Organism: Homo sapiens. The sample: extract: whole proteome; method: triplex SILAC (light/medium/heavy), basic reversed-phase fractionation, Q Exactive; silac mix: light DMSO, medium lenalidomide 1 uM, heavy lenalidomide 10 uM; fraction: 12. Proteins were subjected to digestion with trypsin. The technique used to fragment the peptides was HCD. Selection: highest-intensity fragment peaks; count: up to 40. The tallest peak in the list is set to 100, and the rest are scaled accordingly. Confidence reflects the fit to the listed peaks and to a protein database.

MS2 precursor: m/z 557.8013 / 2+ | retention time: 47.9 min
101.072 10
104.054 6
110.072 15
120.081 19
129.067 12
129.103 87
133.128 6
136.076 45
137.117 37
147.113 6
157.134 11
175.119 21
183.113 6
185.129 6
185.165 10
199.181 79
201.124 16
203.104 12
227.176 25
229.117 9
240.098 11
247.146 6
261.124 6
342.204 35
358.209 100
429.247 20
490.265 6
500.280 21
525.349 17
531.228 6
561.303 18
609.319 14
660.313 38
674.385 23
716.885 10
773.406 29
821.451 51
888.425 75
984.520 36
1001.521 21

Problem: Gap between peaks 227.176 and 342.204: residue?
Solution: The residue mass of aspartate (D) is 115.027, which matches the gap of 115.028.

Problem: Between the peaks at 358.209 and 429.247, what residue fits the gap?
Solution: The difference is 71.038, which corresponds to alanine (A), residue mass 71.037.

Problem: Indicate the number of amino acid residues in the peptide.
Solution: The peptide has 11 residues.

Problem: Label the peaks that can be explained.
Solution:
- 147.113: y1+ +K
- 358.209: y4+ +PGG
- 429.247: y5+ +A
- 500.280: y6+ +A
- 660.313: y7+ +C[Carbamidomethyl]
- 773.406: y8+ +L
- 888.425: y9+ +D
- 1001.521: y10+ +L
- 227.176: b2+ +IL
- 342.204: b3+ +D
- 129.103: y1-H2O+
- 199.181: a2+
- 201.124: int(LD-CO)
- 229.117: int(LD)

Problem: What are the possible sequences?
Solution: {"ILDLC[Carbamidomethyl]AAPGGK": "confident, 99%"}
Looks chimeric with: KYFLASLDR (2+), giving y1+ 175.119, y4+ 490.265, y5+ 561.303, y6+ 674.385, y7+ 821.451, y8+ 984.520